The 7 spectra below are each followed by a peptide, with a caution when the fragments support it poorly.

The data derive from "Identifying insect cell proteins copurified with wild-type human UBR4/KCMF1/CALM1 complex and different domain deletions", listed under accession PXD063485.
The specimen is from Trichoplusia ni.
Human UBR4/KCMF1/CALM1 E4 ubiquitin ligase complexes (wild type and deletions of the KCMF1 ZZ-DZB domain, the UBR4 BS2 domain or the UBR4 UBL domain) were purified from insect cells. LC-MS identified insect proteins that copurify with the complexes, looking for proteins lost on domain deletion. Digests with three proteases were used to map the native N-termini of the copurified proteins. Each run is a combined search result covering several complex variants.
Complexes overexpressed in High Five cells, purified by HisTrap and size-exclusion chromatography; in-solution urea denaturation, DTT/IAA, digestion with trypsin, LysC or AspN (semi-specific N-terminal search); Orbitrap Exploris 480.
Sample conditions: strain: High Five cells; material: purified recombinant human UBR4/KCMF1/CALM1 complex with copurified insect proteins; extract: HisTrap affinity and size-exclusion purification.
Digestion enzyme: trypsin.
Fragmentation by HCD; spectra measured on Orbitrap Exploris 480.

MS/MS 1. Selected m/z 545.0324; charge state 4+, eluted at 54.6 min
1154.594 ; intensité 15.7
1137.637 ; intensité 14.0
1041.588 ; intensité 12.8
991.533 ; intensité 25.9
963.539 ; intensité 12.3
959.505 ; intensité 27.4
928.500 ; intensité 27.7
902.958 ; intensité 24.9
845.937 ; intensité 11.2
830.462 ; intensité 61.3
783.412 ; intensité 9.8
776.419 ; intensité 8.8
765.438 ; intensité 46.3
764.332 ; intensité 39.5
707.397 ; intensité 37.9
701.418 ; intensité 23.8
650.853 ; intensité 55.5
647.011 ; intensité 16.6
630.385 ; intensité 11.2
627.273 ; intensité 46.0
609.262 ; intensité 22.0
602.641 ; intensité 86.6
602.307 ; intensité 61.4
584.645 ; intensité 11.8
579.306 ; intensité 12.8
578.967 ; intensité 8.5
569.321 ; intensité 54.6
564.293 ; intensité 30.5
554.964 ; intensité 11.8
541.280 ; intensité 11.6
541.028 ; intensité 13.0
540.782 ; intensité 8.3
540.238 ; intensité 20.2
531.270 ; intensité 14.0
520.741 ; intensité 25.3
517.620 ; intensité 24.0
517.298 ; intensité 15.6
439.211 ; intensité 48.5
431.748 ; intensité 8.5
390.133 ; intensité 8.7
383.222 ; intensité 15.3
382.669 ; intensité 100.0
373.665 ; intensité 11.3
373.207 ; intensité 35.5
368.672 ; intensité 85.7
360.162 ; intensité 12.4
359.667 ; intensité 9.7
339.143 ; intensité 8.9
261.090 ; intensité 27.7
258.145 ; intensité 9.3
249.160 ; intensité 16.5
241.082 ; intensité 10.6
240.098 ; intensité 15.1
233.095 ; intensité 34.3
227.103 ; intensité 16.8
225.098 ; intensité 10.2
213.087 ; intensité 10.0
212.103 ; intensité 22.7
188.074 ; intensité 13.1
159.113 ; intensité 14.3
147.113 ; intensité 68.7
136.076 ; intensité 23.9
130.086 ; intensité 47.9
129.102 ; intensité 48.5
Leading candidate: QESVNS[Dehydrated]HIYPAIRNVNPEK (50%) or QES[Dehydrated]VNSHIYPAIRNVNPEK (35%) or QE[Dehydrated]SVNSHIYPAIRNVNPEK (5%)
Localization is not certain.
Species: Trichoplusia ni
Labelled peaks (top candidate):
ion	m/z
y1-H2O	129.102
y1-NH3	130.086
Imm-Y	136.076
y1	147.113
internal NP	212.103
internal PE	227.103
b2-H2O	240.098
b2-NH3	241.082
y2-H2O	258.145
y3	373.207
b7-H2O²⁺	373.665
b7²⁺	382.669
b8²⁺	439.211
y13³⁺	517.620
b9²⁺	520.741
b14³⁺	531.270
b5-H2O	540.238
b15³⁺	564.293
y10²⁺	569.321
b16³⁺	602.307
b16³⁺ 13C	602.641
b6-H2O	609.262
b6	627.273
y11²⁺	650.853
y12²⁺	707.397
b7	764.332
b15²⁺	845.937
b16²⁺	902.958
y10	1137.637

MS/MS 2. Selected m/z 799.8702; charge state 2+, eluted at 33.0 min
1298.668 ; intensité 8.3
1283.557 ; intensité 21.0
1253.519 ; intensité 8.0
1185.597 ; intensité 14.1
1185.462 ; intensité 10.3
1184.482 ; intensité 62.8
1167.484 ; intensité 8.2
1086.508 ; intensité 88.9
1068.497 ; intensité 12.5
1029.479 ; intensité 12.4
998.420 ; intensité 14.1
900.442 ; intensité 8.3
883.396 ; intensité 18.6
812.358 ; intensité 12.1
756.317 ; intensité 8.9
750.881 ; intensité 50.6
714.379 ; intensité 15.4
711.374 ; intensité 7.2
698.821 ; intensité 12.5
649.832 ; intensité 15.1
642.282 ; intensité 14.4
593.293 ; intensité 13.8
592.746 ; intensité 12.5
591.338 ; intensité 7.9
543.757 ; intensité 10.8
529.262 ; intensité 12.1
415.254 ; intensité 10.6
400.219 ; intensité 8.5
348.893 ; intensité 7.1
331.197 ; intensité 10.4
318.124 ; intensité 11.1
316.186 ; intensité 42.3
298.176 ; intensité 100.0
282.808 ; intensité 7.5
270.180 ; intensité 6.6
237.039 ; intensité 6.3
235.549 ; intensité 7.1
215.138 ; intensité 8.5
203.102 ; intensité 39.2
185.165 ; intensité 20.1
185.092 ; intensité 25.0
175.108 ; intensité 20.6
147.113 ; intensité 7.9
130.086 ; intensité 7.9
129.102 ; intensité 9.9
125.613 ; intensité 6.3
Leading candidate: TTLVGEDAGKES[Phospho]PSK (95%)
Elemental formula: C63H108N17O29P; Mass error: +1.4 ppm; Intensity explained: 83%; Species: Trichoplusia ni
Labelled peaks:
ion	m/z
y1-H2O	129.102
y1-NH3	130.086
y1	147.113
a2	175.108
b2-H2O	185.092
b2	203.102
internal TL	215.138
internal LVG	270.180
b3-H2O	298.176
b3	316.186
y3	331.197
y4-H3PO4	400.219
b4	415.254
y5-H3PO4	529.262
y11-H3PO4²⁺	543.757
y11²⁺	592.746
y12-H3PO4²⁺	593.293
y12²⁺	642.282
y13-H3PO4²⁺	649.832
y13²⁺	698.821
y7-H3PO4	714.379
precursor-H3PO4²⁺	750.881
y7	812.358
y8	883.396
y9-H3PO4	900.442
y9	998.420
y10-H3PO4	1029.479
y11-H3PO4	1086.508
y11	1184.482
y12	1283.557
y13-H3PO4	1298.668

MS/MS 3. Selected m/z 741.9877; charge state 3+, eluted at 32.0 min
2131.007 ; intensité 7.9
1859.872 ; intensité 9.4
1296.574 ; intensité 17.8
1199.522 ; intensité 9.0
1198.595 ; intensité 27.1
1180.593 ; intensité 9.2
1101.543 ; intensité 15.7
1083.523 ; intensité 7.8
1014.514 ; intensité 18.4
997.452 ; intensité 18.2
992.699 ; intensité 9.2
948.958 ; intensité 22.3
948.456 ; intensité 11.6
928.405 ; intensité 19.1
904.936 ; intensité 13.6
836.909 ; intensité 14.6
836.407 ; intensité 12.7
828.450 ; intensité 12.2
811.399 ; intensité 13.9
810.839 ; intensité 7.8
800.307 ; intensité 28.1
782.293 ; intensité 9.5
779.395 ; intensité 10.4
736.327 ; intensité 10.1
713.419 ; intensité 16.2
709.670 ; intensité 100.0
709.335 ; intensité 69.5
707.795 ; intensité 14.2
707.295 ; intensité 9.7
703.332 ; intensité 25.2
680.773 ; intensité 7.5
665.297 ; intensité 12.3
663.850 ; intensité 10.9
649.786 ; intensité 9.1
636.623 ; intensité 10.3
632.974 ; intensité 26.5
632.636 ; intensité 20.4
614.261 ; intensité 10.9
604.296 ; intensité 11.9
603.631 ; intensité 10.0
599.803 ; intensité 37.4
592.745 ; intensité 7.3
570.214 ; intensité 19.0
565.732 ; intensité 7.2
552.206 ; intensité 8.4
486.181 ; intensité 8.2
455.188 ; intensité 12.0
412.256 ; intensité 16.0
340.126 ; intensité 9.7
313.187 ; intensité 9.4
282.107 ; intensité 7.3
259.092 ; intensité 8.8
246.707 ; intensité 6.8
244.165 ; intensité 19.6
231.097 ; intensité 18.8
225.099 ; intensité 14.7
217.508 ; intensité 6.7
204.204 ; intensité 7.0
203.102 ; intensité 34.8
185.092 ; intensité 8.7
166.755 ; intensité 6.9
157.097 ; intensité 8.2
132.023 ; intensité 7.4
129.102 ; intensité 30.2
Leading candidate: TESHDTEKPSDADTTVVS[Phospho]PK (90%)
Elemental formula: C88H143N24O41P; Mass error: -7.5 ppm; Intensity explained: 77%; Species: Trichoplusia ni
Labelled peaks:
ion	m/z
y1-H2O	129.102
y3-H3PO4²⁺	157.097
internal PS	185.092
a2	203.102
internal SH	225.099
b2	231.097
y2	244.165
y3-H3PO4	313.187
internal SHD	340.126
y4-H3PO4	412.256
b4	455.188
internal PSDAD	486.181
b5-H2O	552.206
b5	570.214
y12-H3PO4²⁺	599.803
b11²⁺	614.261
b12²⁺	649.786
y13-H3PO4²⁺	663.850
y18³⁺	665.297
b13²⁺	707.295
b13²⁺ 13C	707.795
precursor-H3PO4³⁺	709.335
precursor-H3PO4³⁺ 13C	709.670
y7-H3PO4	713.419
precursor-NH3³⁺	736.327
b7-H2O	782.293
b7	800.307
y7	811.399
y8-H3PO4	828.450
y16-H3PO4²⁺	836.407
y16-H3PO4²⁺ 13C	836.909
y17-H3PO4²⁺	904.936
b8	928.405
y18-H3PO4²⁺	948.456
y18-H3PO4²⁺ 13C	948.958
y9	997.452
y10-H3PO4	1014.514
y11-H3PO4	1101.543
y12-H3PO4	1198.595
y11	1199.522
y12	1296.574

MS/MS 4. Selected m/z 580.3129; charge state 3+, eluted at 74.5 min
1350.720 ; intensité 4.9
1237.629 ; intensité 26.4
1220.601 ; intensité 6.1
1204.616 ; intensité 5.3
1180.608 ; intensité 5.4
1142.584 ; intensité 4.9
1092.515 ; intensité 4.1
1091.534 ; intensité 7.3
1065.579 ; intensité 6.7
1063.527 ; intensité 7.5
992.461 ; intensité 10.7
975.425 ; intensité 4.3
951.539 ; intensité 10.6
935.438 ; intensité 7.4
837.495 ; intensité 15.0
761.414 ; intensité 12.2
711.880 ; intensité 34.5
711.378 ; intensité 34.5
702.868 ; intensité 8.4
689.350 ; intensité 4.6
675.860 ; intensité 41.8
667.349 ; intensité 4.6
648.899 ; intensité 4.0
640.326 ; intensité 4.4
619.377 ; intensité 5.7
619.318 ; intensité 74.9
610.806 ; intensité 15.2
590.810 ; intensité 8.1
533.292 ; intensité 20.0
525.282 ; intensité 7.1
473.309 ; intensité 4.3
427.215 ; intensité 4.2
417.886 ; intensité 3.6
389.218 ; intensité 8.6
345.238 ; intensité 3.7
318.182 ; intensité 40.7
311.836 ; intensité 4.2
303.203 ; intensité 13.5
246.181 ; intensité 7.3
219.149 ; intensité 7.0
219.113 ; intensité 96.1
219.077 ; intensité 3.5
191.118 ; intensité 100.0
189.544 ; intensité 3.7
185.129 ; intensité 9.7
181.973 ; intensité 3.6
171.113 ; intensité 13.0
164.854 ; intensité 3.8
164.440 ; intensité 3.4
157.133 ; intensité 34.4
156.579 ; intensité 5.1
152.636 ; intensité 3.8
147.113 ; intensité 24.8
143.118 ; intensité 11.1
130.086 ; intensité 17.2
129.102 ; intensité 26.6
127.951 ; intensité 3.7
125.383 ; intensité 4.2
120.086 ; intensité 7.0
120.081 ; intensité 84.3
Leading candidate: AFVAIGDNNGH[Carbamidomethyl]IGLGVK (70%)
Labelled peaks:
ion	m/z
Imm-F	120.081
y1-H2O	129.102
y1-NH3	130.086
internal VA-CO	143.118
y1	147.113
internal AI-CO	157.133
internal VA	171.113
internal AI	185.129
a2	191.118
b2	219.113
y2	246.181
y3	303.203
b3	318.182
b4	389.218
y5	473.309
y10²⁺	533.292
y11²⁺	590.810
y12-NH3²⁺	610.806
y12²⁺	619.318
y13-NH3²⁺	667.349
y13²⁺	675.860
y14-NH3²⁺	702.868
y14²⁺	711.378
y14²⁺ 13C	711.880
y8	837.495
y9	951.539
y10	1065.579
y11	1180.608
y12-NH3	1220.601
y12	1237.629
y13	1350.720

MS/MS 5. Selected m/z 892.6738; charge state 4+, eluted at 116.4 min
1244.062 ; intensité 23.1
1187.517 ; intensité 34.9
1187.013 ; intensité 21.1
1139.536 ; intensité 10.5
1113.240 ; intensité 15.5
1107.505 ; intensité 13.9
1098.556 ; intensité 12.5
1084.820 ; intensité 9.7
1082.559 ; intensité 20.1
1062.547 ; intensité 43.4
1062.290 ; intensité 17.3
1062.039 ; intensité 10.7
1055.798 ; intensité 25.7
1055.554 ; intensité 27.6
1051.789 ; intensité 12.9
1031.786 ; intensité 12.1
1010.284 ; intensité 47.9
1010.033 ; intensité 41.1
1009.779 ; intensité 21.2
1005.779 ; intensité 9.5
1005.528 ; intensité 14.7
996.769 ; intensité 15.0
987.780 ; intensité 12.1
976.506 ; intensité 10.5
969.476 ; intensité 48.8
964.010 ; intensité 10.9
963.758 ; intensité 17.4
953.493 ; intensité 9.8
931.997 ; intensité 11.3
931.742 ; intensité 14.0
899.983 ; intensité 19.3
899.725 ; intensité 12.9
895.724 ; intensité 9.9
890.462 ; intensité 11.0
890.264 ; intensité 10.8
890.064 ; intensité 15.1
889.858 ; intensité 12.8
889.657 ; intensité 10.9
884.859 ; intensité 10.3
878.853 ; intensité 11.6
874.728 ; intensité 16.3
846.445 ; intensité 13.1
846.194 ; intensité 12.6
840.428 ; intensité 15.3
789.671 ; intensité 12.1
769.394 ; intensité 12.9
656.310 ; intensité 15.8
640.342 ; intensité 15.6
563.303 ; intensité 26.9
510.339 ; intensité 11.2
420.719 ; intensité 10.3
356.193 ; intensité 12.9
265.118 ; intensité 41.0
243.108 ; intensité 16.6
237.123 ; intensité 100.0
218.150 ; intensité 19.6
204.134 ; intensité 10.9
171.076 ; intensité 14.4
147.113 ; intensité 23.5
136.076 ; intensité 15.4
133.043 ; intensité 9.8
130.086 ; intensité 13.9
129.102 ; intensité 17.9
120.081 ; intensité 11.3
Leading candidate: unassigned

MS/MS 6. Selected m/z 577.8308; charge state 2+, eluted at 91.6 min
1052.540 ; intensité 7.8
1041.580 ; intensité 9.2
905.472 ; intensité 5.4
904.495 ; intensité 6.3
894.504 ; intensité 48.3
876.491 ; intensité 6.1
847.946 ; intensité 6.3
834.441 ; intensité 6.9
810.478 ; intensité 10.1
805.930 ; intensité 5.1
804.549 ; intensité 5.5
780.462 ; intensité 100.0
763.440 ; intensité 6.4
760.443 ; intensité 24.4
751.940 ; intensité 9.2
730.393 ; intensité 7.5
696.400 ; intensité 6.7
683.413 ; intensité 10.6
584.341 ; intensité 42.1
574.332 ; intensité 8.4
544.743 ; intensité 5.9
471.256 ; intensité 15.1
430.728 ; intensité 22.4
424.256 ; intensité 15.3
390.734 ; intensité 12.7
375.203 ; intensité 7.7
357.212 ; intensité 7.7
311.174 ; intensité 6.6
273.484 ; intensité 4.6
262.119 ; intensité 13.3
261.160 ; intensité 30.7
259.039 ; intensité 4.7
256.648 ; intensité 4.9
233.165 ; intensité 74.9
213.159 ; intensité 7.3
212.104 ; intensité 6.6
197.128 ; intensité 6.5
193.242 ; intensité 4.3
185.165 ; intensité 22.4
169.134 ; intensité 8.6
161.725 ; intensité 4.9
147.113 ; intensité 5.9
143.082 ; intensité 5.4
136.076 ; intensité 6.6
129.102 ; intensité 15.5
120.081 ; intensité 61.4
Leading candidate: LFNPVLNLD[Dehydrated]K (85%)
Elemental formula: C55H87N13O14; Mass error: -2.2 ppm; Intensity explained: 76%; Species: Trichoplusia ni
Labelled peaks:
ion	m/z
Imm-F	120.081
y1-H2O	129.102
y1	147.113
internal PV-CO	169.134
internal VL-CO	185.165
internal PV	197.128
internal NP	212.104
internal VL	213.159
a2	233.165
b2	261.160
internal FN	262.119
internal NPV	311.174
y3	357.212
b3	375.203
y7²⁺	390.734
internal NPVL	424.256
y4	471.256
y5	584.341
y6	683.413
y7-NH3	763.440
y7	780.462
y8-H2O	876.491
y8	894.504
y9	1041.580

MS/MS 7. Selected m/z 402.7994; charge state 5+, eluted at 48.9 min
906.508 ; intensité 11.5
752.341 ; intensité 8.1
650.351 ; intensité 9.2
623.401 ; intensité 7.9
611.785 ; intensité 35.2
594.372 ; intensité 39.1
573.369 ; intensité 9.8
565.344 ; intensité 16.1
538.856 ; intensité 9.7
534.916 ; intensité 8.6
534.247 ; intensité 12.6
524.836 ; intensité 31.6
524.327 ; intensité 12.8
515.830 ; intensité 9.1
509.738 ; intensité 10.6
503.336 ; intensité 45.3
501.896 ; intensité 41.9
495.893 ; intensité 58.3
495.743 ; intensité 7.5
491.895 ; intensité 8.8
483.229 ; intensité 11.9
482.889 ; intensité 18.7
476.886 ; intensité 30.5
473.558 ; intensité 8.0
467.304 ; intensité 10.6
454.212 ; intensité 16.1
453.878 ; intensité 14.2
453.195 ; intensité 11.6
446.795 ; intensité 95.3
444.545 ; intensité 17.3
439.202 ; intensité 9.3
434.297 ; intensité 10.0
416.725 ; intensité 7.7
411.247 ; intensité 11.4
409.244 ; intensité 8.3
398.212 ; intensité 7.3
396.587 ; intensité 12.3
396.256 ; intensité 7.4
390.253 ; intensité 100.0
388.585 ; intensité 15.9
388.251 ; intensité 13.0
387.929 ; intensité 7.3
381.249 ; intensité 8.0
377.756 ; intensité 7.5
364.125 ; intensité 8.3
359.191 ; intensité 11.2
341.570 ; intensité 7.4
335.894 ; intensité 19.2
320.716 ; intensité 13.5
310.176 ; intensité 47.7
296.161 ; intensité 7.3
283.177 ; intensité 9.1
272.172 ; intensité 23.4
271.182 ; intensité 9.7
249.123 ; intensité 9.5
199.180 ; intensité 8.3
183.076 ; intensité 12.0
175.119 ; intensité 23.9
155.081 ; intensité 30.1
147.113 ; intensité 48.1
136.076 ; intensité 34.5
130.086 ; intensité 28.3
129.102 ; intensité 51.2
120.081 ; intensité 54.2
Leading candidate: DRDTC[Carbamidomethyl]RTLFGHSGPVYK isolated at M+1 (99%)
Elemental formula: C86H133N27O27S; Intensity explained: 34%; Species: Trichoplusia ni
Labelled peaks:
ion	m/z
Imm-F	120.081
y1-H2O	129.102
y1-NH3	130.086
Imm-Y	136.076
y1	147.113
y2	310.176
y3	409.244
b7²⁺	453.195
b11³⁺	453.878
b11³⁺ 13C	454.212
b12³⁺	482.889
b13³⁺	501.896
b8²⁺	509.738
b14³⁺	534.247
b10²⁺	611.785
y6	650.351
b13²⁺	752.341